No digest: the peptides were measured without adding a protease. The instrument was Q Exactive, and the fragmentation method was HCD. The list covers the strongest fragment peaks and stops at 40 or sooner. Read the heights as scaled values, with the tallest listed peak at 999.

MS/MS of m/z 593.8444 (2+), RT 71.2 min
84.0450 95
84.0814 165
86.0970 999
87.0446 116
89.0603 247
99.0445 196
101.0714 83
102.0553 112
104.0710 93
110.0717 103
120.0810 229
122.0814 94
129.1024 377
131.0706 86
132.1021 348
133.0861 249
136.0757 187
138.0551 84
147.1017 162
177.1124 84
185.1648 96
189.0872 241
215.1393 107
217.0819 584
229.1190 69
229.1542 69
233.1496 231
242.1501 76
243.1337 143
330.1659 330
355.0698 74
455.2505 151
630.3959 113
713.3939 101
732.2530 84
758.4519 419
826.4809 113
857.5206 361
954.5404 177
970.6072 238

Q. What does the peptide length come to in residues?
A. Peptide length = 10 residues.

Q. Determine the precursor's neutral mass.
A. Taking the proton mass 1.00728 off the m/z and then multiplying by 2 gives 1185.674 Da.

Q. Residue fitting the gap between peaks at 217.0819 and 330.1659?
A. The interval measures 113.0840 and matches leucine or isoleucine (L/I), residue mass 113.0841.

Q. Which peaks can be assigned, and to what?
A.
ion	m/z
y1	132.1021
y2	233.1496
y5	630.3959
y6	758.4519
y7	857.5206
y8	970.6072
b2	217.0819
b3	330.1659
b6	713.3939
b7	826.4809
b8	954.5404
y2-H2O	215.1393
a2	189.0872
int(IQ)	242.1501
int(EL)	243.1337
Imm-E-H2O	84.0450
Imm-L/I	86.0970
Imm-Q	101.0714
Imm-E	102.0553

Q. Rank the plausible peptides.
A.
- SELVQRIQTL (0.99)

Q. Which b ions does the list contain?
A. b2, b3, b6, b7 and b8.

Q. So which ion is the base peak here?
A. The signal at m/z 86.0970 corresponds to Imm-L/I, namely the immonium ion of leucine or isoleucine.

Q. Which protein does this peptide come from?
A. Rho guanine nucleotide exchange factor 18 (ARHGEF18, Q6ZSZ5), residues 986 to 995.